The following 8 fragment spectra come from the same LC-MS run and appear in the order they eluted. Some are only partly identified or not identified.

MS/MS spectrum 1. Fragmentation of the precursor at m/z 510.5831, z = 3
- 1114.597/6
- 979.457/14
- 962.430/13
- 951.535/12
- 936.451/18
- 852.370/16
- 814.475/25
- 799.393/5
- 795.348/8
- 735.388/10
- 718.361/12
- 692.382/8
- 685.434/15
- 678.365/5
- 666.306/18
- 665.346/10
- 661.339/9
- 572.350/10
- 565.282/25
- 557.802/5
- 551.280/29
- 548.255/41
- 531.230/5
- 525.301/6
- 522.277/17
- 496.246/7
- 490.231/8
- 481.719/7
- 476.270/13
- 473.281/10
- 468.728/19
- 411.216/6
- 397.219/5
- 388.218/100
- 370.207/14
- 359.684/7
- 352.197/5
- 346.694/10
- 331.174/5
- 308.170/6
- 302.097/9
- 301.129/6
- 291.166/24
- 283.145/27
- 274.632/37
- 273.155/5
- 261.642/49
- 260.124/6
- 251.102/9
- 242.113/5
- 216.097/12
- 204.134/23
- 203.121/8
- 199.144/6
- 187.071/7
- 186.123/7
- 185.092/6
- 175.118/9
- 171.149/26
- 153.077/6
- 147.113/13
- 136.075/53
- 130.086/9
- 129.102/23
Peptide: [Carbamyl]-HRLDLGEDYPSGK
Reliability: very high, 99%
PTMs: carbamylation on the N-terminus; Monoisotopic mass: 1528.7270 Da
Peaks accounted for:
  129.102 y1-H2O
  130.086 y1-NH3
  136.075 immonium Y
  147.113 y1
  153.077 a1
  185.092 internal PS
  186.123 y2-H2O
  187.071 internal GE
  204.134 y2
  242.113 internal PSG
  273.155 y3-H2O
  274.632 b4-NH3++
  283.145 b4++
  291.166 y3
  302.097 internal GED
  331.174 b5-NH3++
  359.684 b6-NH3++
  370.207 y4-H2O
  388.218 y4
  481.719 b8-NH3++
  490.231 b8++
  548.255 b4-NH3
  551.280 y5
  565.282 b4
  661.339 b5-NH3
  666.306 y6
  678.365 b5
  718.361 b6-NH3
  735.388 b6
  795.348 y7
  852.370 y8
  962.430 b8-NH3
  979.457 b8

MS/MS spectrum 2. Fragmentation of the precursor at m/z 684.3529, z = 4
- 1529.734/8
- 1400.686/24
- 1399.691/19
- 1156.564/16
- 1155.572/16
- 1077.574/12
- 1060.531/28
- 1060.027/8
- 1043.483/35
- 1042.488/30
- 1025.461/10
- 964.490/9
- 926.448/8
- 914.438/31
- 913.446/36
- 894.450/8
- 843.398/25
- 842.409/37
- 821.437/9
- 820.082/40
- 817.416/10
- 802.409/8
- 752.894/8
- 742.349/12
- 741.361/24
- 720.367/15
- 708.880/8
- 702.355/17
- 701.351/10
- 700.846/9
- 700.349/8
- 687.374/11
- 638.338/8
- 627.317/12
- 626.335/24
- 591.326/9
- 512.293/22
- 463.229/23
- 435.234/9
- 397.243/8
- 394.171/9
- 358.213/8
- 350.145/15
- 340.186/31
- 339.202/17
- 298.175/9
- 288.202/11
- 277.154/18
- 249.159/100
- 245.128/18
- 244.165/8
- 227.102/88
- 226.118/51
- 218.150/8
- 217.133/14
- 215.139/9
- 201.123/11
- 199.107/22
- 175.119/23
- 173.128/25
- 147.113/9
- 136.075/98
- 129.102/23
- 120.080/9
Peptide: IYPQIPDHLKEPFLEATDNSHLR via the M+1 peak
Reliability: moderate, 75%
Alternatives: IYPQ[Deamidated]IPDHLKEPFLEATDNSHLR - very low, 10%
Either deamidation, or the instrument picked a heavier isotope.
Peaks accounted for for the first candidate:
  120.080 immonium F
  136.075 immonium Y
  175.119 y1
  199.107 internal EP-CO
  217.133 internal PF-CO
  226.118 internal PQ
  227.102 internal EP
  245.128 internal PF
  249.159 a2
  277.154 b2
  288.202 y2
  339.202 internal PQI
  350.145 internal PDH
  358.213 internal PFL
  463.229 internal IPDH
  512.293 y4
  591.326 internal PDHLK
  626.335 y5
  700.349 y12++
  700.846 y12++ isotope
  701.351 y12++ 2nd isotope
  720.367 internal PDHLKE
  741.361 y6
  842.409 y7
  913.446 y8
  964.490 b8
  1025.461 y9-NH3
  1042.488 y9
  1043.483 y9 isotope
  1060.027 y18++
  1060.531 y18++ isotope
  1077.574 b9
  1155.572 y10
  1399.691 y12
  1400.686 y12 isotope

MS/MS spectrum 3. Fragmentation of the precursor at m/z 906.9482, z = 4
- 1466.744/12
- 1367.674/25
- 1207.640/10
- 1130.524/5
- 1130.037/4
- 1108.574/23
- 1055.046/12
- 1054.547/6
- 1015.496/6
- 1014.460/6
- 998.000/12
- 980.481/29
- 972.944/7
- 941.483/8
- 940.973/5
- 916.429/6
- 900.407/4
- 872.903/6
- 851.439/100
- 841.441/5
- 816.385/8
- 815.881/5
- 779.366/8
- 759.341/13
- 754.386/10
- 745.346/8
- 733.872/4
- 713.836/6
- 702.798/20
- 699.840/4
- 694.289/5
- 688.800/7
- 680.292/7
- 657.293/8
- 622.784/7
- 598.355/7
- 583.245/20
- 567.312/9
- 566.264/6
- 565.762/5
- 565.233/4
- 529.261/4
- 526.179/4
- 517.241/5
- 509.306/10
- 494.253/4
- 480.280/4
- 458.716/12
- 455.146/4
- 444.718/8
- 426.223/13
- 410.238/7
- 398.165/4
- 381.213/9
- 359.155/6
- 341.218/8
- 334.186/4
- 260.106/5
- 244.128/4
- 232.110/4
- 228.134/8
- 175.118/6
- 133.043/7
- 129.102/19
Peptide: KDDSHPVHVDNC[Carbamidomethyl]ILNAETLVC[Carbamidomethyl]VKEPPAYTFR
Reliability: very high, 99%
PTMs: carbamidomethylation on C12 and carbamidomethylation on C21; Monoisotopic mass: 3623.7501 Da
Peaks accounted for:
  133.043 immonium C(cam)
  175.118 y1
  228.134 internal LN
  232.110 internal VC[Carbamidomethyl]-CO
  244.128 b2
  260.106 internal VC[Carbamidomethyl]
  334.186 internal HPV
  341.218 internal ILN
  359.155 b3
  426.223 y7++
  458.716 b8++
  517.241 internal C[Carbamidomethyl]VKE
  565.233 b5-H2O
  565.762 b10++
  566.264 b10++ isotope
  583.245 b5
  622.784 b11++
  680.292 b6
  694.289 b12-NH3++
  702.798 b12++
  733.872 y12++
  754.386 y6
  759.341 b13++
  779.366 b7
  815.881 b14++
  816.385 b14++ isotope
  851.439 y7
  872.903 b15++
  916.429 b8
  940.973 y16++
  941.483 y16++ isotope
  972.944 b17++
  980.481 y8
  998.000 y17++
  1014.460 b18-H2O++
  1015.496 b9
  1054.547 y18++
  1055.046 y18++ isotope
  1108.574 y9
  1130.524 b10
  1207.640 y10
  1367.674 y11
  1466.744 y12

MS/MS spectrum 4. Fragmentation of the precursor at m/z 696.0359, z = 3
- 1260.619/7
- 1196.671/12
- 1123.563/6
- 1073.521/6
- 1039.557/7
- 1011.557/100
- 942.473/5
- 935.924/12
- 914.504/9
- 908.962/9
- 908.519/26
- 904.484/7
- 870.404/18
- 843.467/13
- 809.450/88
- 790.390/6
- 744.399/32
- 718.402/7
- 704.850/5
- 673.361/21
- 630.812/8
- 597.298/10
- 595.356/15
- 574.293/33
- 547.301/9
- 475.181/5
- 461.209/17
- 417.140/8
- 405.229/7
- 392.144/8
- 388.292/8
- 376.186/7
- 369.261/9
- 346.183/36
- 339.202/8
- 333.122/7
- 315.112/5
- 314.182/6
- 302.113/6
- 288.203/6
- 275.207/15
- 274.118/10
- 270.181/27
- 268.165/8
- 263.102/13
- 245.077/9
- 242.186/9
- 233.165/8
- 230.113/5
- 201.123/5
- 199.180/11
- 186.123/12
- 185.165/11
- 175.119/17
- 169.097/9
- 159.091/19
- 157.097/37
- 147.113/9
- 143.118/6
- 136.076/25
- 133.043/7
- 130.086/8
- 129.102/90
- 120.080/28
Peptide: [Carbamyl]-LLFDETQGKPAVAVIDNGR
Reliability: very high, 99%
PTMs: carbamylation on the N-terminus; Monoisotopic mass: 2085.0855 Da
Peaks accounted for:
  120.080 immonium F
  129.102 a1
  157.097 b1
  169.097 internal PA
  175.119 y1
  186.123 internal GK
  230.113 internal TQ
  242.186 a2
  245.077 internal DE
  263.102 internal FD
  268.165 internal PAV
  270.181 b2
  314.182 internal QGK
  339.202 internal PAVA
  346.183 y3
  376.186 internal LFD
  392.144 internal FDE
  461.209 y4
  574.293 y5
  673.361 y6
  744.399 y7
  843.467 y8
  908.962 y17++
  914.504 y9
  1011.557 y10
  1196.671 y12

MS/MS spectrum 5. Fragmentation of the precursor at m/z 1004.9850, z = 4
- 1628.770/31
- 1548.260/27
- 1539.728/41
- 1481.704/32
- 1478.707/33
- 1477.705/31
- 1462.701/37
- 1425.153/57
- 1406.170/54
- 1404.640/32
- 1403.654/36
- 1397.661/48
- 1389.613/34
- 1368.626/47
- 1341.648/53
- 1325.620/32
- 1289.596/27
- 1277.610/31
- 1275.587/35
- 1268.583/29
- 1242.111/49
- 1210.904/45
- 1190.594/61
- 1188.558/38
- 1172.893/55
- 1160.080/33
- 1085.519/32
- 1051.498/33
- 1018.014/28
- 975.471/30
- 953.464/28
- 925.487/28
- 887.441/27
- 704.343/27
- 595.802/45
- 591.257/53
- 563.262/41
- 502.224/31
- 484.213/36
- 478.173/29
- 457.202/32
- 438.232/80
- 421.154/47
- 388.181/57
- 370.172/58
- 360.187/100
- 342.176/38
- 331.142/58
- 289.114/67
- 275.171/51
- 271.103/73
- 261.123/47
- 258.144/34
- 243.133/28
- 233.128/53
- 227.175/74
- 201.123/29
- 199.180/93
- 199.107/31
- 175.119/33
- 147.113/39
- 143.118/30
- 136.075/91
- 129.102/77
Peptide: SGSGVNPYC[Carbamidomethyl]GLIEEAYGLDKIEFLQSHENQEIYQK via the M+1 peak
Reliability: high, 90%
PTMs: carbamidomethylation on C9; Monoisotopic mass: 4014.8946 Da
Peaks accounted for:
  129.102 y1-H2O
  136.075 immonium Y
  147.113 y1
  258.144 y2-NH3
  271.103 b4-H2O
  275.171 y2
  289.114 b4
  331.142 internal C[Carbamidomethyl]GL
  360.187 a5
  370.172 b5-H2O
  388.181 b5
  421.154 internal PYC[Carbamidomethyl]
  438.232 y3
  478.173 internal PYC[Carbamidomethyl]G
  484.213 b6-H2O
  502.224 b6
  591.257 internal PYC[Carbamidomethyl]GL
  704.343 internal PYC[Carbamidomethyl]GLI
  953.464 y15++
  975.471 y24+++
  1051.498 y8
  1085.519 y27+++
  1160.080 y19++
  1188.558 y9
  1275.587 y10
  1341.648 y22++
  1397.661 y23-NH3++
  1403.654 y11
  1406.170 y23++
  1462.701 y24++

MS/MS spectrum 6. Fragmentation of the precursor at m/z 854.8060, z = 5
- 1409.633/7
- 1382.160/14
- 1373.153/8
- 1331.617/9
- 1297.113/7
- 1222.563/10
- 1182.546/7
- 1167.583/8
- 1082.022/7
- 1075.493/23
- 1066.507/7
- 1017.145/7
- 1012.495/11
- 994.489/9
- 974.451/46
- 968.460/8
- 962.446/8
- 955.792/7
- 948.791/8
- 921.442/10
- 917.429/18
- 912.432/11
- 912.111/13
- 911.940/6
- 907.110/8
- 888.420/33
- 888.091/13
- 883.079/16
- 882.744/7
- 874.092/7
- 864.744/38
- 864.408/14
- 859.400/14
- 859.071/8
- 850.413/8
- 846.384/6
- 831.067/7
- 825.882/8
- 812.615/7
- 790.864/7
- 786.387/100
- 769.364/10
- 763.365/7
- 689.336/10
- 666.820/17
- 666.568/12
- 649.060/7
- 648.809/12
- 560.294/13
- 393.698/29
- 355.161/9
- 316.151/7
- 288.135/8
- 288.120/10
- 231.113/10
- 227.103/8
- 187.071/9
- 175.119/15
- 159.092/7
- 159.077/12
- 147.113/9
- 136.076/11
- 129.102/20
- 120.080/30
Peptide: [Carbamyl]-EKERPEISPPSDFEHTIHVGFDAVTGEFTGMPEQWAR
Reliability: high, 90%
PTMs: carbamylation on the N-terminus; Monoisotopic mass: 4268.9862 Da
Peaks accounted for:
  120.080 immonium F
  159.077 internal TG
  159.092 immonium W
  175.119 y1
  187.071 internal DA
  227.103 internal PE
  288.120 internal TGE
  355.161 internal PEQ
  393.698 y6++
  560.294 y4
  689.336 y5
  769.364 y6-NH3
  786.387 y6
  864.408 b22+++
  864.744 b22+++ isotope
  888.091 b23+++
  888.420 b23+++ isotope
  917.429 y7
  974.451 y8
  994.489 b8-H2O
  1012.495 b8
  1075.493 y9
  1222.563 y10
  1331.617 b23++

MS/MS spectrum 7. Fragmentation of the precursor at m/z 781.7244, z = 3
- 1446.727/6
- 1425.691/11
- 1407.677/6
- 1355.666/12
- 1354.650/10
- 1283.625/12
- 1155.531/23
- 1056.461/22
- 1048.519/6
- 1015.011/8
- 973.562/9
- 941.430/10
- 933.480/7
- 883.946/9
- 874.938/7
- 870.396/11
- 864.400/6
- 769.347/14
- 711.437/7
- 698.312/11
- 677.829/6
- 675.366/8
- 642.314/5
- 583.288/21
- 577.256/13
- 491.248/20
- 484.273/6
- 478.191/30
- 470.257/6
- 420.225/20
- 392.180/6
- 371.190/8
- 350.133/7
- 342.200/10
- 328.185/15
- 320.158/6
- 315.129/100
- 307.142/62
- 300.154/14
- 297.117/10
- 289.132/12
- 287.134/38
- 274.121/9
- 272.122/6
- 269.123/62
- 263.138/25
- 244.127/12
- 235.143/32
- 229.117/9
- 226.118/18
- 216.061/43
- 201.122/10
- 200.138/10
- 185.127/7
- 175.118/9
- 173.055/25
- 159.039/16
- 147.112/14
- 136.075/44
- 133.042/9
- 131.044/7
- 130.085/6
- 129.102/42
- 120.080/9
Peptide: [Carbamyl]-DGVYVLDLAAKVDATADYIC[Carbamidomethyl]K
Reliability: very high, 99%
PTMs: carbamylation on the N-terminus and carbamidomethylation on C20; Monoisotopic mass: 2342.1464 Da
Peaks accounted for:
  129.102 y1-H2O
  130.085 y1-NH3
  131.044 a1
  133.042 immonium C(cam)
  136.075 immonium Y
  147.112 y1
  159.039 b1
  185.127 internal LA
  200.138 internal AK
  201.122 internal LD-CO
  216.061 b2
  226.118 internal ATA-H2O
  229.117 internal LD
  235.143 internal VY-CO
  244.127 internal ATA
  263.138 internal VY
  274.121 internal IC[Carbamidomethyl]
  287.134 a3
  289.132 y2-H2O
  297.117 b3-H2O
  300.154 internal DLA
  307.142 y2
  315.129 b3
  320.158 internal GVY
  328.185 internal VLD
  342.200 internal LDL
  350.133 internal ADY
  371.190 internal DLAA
  392.180 internal DYI
  420.225 y3
  478.191 b4
  491.248 internal YVLD
  577.256 b5
  583.288 y4
  642.314 y11++
  677.829 y12++
  698.312 y5
  769.347 y6
  870.396 y7
  874.938 y16-H2O++
  883.946 y16++
  933.480 y17++
  941.430 y8
  1015.011 y18++
  1056.461 y9
  1155.531 y10
  1283.625 y11
  1354.650 y12
  1407.677 y13-H2O
  1425.691 y13

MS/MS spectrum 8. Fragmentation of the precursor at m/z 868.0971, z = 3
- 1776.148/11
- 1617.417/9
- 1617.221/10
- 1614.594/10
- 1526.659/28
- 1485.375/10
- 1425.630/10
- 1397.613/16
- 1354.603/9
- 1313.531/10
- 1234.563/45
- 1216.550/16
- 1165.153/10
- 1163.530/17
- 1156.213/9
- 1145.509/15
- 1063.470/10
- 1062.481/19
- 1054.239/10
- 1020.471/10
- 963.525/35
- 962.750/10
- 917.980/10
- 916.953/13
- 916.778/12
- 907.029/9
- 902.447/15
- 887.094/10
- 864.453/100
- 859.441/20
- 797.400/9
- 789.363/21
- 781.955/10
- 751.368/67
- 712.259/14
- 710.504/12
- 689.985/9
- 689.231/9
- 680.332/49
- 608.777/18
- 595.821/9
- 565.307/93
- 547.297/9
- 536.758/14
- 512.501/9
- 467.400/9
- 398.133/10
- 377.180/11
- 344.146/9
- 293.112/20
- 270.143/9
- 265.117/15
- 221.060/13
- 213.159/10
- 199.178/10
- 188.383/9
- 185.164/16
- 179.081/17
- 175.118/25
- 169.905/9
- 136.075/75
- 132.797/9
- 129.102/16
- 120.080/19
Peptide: [Carbamyl]-YGLFQHIC[Carbamidomethyl]TAYELVLADGSFVR
Reliability: very high, 99%
PTMs: carbamylation on the N-terminus and carbamidomethylation on C8; Monoisotopic mass: 2601.2686 Da
Peaks accounted for:
  120.080 immonium F
  136.075 immonium Y
  175.118 y1
  179.081 a1
  185.164 internal LV-CO
  213.159 internal LV
  265.117 internal YE-CO
  293.112 internal YE
  377.180 b3
  547.297 y5-H2O
  565.307 y5
  608.777 b10-H2O++
  680.332 y6
  751.368 y7
  789.363 b6
  864.453 y8
  902.447 b7
  963.525 y9
  1062.481 b8
  1145.509 b9-H2O
  1163.530 b9
  1216.550 b10-H2O
  1234.563 b10
  1397.613 b11
  1526.659 b12

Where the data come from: Taxonomy: Homo sapiens. Recorded for this sample: clinical group: histologically normal; time: fetal; material: testis; extract: basic reversed-phase peptide fractionation; method: basic reversed-phase fractionation, LTQ Orbitrap Elite; fraction: 12. The digest was prepared with trypsin. Frag. method: HCD.